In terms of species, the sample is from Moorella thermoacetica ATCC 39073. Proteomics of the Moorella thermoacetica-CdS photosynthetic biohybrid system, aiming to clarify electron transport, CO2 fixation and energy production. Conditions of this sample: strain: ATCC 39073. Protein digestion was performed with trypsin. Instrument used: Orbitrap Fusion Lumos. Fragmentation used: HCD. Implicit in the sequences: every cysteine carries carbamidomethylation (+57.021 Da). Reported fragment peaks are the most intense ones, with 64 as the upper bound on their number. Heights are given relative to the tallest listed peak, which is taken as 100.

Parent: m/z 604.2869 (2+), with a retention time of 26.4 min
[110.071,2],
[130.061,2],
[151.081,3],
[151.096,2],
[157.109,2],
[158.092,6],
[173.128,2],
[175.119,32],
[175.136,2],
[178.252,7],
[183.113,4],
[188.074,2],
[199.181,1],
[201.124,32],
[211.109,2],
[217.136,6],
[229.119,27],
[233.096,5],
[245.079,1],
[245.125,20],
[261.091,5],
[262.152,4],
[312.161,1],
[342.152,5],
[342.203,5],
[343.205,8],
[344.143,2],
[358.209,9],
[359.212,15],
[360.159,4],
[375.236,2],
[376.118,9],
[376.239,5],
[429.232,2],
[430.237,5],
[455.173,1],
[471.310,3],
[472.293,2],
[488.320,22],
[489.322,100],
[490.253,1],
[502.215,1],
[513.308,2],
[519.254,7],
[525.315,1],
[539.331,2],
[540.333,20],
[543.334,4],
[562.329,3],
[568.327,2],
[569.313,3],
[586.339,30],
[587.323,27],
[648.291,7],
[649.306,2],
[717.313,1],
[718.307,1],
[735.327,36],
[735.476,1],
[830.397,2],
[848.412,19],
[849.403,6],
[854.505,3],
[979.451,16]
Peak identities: 175.119: y1 +R, 519.254: y4 +SQE, 648.291: y5 +E, 735.327: y6 +S, 848.412: y7 +L, 979.451: y8 +M, 229.119: b2 +EV, 360.159: b3 +M, 157.109: y1-18, 158.092: y1-17, 717.313: y6-18, 718.307: y6-17, 830.397: y7-18, 211.109: b2-18, 342.152: b3-18, 201.124: a2
Top hit: EVMLSESQER
Certainty: 99%
Mods: none | Explained intensity: 35% | Cleavages seen: 6 of 9 | Neutral mass: 1206.559 Da | Peptide ends: one end was not made by the enzyme